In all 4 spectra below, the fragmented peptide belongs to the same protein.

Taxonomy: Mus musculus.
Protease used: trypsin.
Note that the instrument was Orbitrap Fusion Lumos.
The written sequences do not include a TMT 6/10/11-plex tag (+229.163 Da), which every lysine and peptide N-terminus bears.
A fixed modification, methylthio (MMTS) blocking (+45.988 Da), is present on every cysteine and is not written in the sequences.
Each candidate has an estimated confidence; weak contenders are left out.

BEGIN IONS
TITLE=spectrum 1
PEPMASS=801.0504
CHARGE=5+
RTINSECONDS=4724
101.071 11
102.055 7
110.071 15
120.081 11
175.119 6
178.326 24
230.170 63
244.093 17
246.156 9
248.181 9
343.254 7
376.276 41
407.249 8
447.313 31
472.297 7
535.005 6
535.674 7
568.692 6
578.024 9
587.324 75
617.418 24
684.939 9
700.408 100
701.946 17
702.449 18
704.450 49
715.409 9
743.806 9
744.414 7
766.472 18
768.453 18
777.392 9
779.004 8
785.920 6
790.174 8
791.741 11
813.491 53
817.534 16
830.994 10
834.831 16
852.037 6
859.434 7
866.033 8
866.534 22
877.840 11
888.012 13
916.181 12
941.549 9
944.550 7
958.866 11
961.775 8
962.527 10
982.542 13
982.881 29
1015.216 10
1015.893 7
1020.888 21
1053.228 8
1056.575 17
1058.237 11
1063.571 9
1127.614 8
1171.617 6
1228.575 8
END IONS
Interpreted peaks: y1 +K (376.276), y2 +A (447.313), y4 +GL (617.418), y5 +S (704.450), y6 +L (817.534), y9²⁺ +KGH (684.939), y10²⁺ +Y (766.472), y11²⁺ +E (830.994), y12²⁺ +N (888.012), y13²⁺ +L (944.550), y16³⁺ +KEQ (834.831), y17³⁺ +E (877.840), y18³⁺ +D (916.181), y19³⁺ +Q (958.866), y20³⁺ +A (982.542), y21³⁺ +D (1020.888), y22³⁺ +Q (1063.571), b1 +L (343.254), b2 +E (472.297), b3 +D (587.324), b4 +L (700.408), b5 +L (813.491), b6 +Q (941.549), b7 +D (1056.575), b8 +A (1127.614), QD internal (244.093), YKGH internal (715.409), imm. Q (101.071), imm. E (102.055), imm. H (110.071), intact tag (230.170), y20³⁺ isotope (982.881)
Candidate: LEDLLQDAQDEKEQLNEYKGHLSGLAK (firm, 99%)

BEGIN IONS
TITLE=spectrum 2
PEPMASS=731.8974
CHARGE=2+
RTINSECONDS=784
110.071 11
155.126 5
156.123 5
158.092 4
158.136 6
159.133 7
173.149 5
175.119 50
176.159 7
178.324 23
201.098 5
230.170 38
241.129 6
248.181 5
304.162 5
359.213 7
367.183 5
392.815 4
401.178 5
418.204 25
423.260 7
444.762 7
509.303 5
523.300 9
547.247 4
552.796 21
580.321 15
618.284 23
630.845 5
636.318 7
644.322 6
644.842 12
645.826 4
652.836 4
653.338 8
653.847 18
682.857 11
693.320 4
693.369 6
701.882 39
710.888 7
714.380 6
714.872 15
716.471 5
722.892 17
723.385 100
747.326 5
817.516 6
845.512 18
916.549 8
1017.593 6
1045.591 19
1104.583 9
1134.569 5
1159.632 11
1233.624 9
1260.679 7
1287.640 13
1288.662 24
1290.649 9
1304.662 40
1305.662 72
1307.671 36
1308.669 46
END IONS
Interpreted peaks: y1 +R (175.119), y2 +E (304.162), y3 +N (418.204), y4 +E (547.247), y5 +A (618.284), y6 +E (747.326), y7 +K (1104.583), y7²⁺ (552.796), b1 +E (359.213), b2 +K (716.471), b3 +E (845.512), b4 +A (916.549), b5 +E (1045.591), b5²⁺ (523.300), b6 +N (1159.632), b6²⁺ (580.321), b7²⁺ +E (644.842), y1-NH3 (158.092), y3-NH3 (401.178), a3 (817.516), a5 (1017.593), parent-H2O²⁺ (722.892), parent-NH3²⁺ (723.385), intact tag (230.170)
Candidate: EKEAENER (firm, 99%)

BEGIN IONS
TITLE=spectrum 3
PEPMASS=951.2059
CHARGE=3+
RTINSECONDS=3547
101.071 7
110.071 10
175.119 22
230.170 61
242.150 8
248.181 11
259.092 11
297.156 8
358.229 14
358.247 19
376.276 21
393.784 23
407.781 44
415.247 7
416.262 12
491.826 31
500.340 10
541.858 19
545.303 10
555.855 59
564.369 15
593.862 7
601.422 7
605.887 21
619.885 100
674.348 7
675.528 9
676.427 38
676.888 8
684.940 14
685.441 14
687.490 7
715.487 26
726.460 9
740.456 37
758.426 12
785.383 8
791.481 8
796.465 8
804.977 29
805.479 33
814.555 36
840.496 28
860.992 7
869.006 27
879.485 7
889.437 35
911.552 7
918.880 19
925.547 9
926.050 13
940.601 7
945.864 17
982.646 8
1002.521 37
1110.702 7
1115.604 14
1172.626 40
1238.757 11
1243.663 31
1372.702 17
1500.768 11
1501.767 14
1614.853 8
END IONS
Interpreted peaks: y1 +R (175.119), y3 +LQ (416.262), y4 +E (545.303), y5 +E (674.348), y7 +SQ (889.437), y8 +L (1002.521), y9 +I (1115.604), y10 +G (1172.626), y11 +A (1243.663), y12 +E (1372.702), y13 +Q (1500.768), b1 +Q (358.229), b2 +K (715.487), b2²⁺ (358.247), b3 +V (814.555), b3²⁺ (407.781), b5 +PA (982.646), b5²⁺ (491.826), b6 +Q (1110.702), b6²⁺ (555.855), b7 +Q (1238.757), b7²⁺ (619.885), b8²⁺ +L (676.427), b9²⁺ +Q (740.456), b10²⁺ +E (804.977), b11²⁺ +A (840.496), b12²⁺ +G (869.006), b13²⁺ +I (925.547), y6-NH3 (785.383), b10-NH3²⁺ (796.465), a2 (687.490), QL internal (242.150), EE internal (259.092), PAQ internal (297.156), imm. Q (101.071), intact tag (230.170), b10²⁺ isotope (805.479), b13²⁺ isotope (926.050), y13 isotope (1501.767)
Candidate: QKVPAQQLQEAGILSQEELQR (firm, 99%)

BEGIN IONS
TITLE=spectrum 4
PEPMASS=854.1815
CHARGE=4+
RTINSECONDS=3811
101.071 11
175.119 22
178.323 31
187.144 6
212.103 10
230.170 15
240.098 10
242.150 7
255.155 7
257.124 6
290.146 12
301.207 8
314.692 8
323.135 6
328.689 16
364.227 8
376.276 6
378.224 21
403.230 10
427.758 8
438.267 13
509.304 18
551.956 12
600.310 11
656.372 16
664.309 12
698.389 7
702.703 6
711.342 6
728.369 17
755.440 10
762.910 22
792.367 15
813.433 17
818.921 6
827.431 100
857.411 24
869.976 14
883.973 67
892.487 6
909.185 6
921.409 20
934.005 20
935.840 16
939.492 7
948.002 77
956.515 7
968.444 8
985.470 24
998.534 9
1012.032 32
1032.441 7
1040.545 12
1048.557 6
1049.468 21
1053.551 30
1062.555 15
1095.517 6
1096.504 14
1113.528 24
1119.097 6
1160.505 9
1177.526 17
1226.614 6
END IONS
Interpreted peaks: y1 +R (175.119), y2 +D (290.146), y3 +L (403.230), y5 +NM[Oxidation] (664.309), y6 +Q (792.367), y7 +E (921.409), y8 +Q (1049.468), y9 +Q (1177.526), b1 +A (301.207), b2 +H (438.267), b3 +A (509.304), b3²⁺ (255.155), b4 +F (656.372), b4²⁺ (328.689), b5 +V (755.440), b5²⁺ (378.224), b6²⁺ +V (427.758), b10²⁺ (698.389), b11²⁺ +E (762.910), b12²⁺ +E (827.431), b12³⁺ (551.956), b13²⁺ +L (883.973), b14²⁺ +Q (948.002), b15²⁺ +Q (1012.032), b16²⁺ +T (1062.555), b17²⁺ +L (1119.097), y5-CH4SO (600.310), y6-CH4SO (728.369), y7-CH4SO (857.411), y8-CH4SO (985.470), y8-NH3 (1032.441), y9-CH4SO (1113.528), y9-NH3 (1160.505), y10-CH4SO (1226.614), b12-NH3²⁺ (818.921), b14-NH3²⁺ (939.492), b16-H2O²⁺ (1053.551), LQ internal (242.150), QQ internal (257.124), imm. Q (101.071), intact tag (230.170)
Candidate: AHAFVVQQREEELQQTLQQEQNM[Oxidation]LDR (firm, 99%)

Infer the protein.
Plectin (Plec, Q9QXS1).